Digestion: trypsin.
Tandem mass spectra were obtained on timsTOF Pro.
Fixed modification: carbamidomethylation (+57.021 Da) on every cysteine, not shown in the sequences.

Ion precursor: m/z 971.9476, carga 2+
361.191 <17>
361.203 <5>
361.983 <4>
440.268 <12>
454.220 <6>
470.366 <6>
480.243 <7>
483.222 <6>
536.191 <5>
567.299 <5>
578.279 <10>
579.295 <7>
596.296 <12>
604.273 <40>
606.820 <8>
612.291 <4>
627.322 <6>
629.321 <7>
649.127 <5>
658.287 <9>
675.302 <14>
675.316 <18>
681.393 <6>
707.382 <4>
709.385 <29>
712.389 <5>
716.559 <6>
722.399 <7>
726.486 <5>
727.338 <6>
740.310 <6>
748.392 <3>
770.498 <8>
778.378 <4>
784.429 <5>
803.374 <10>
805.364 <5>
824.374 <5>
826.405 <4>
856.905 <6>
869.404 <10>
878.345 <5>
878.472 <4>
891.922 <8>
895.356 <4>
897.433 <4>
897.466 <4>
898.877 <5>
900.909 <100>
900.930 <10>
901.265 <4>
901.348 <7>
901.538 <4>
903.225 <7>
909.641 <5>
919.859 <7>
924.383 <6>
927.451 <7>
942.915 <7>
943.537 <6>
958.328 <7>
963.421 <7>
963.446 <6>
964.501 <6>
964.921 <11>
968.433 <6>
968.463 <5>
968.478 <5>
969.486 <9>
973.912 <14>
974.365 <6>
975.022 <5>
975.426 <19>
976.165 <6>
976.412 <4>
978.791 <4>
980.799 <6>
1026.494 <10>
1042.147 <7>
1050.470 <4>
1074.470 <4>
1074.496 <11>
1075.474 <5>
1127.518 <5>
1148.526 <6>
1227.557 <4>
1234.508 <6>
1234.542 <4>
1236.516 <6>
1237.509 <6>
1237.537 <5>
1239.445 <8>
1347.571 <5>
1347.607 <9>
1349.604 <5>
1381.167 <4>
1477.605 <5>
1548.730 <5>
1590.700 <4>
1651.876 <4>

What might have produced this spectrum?
AAPGGLELCVGDQAQDWR
Match confidence: confident

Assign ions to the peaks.
  604.273 y(4)
  709.385 b(8)
  975.426 y(8)
  675.316 y(5)
  596.296 b(7)
  1074.496 y(9)
  803.374 y(6)
  869.404 b(9)
  900.930 y(16)^2
  1347.607 y(11)
  658.287 y(5)-NH3
  891.922 y(16)-H2O^2
  927.451 y(17)-H2O^2
  963.446 prec-NH3^2
  681.393 a(8)
  361.203 y(2)
  968.478 b(10)
  1234.542 y(10)